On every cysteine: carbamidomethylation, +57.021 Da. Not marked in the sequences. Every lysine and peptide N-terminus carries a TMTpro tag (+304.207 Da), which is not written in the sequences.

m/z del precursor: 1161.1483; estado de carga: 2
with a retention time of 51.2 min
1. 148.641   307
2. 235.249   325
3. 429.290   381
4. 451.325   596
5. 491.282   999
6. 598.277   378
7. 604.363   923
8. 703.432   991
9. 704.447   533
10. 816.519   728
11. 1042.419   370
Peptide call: GEIVIGGQNISMGYFK (prob. 90%)
Elemental formula: C93[13C]14H171N21[15N]4O29S | Calculated monoisotopic mass: 2320.2746 Da | Bond coverage: 5 of 15 | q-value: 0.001 | Protein match: Long-chain-fatty-acid--CoA ligase 4 (Acsl4, Q9QUJ7) | Position in protein: 517-532 | Protein's organism: Mus musculus | Neutral mass: 2320.282 Da | Residues the ladder does not order: G1-E2, G6-F15
Identified fragments:
451.325: y1
491.282: b2
604.363: b3
703.432: b4
816.519: b5

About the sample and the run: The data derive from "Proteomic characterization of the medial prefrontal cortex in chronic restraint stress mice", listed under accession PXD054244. The specimen is from Mus musculus. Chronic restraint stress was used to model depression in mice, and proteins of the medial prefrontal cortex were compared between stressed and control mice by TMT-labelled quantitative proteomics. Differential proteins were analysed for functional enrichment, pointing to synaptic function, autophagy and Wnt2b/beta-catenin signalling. The sample: material: medial prefrontal cortex. Protease: trypsin. The measurements were made on Orbitrap Fusion Lumos.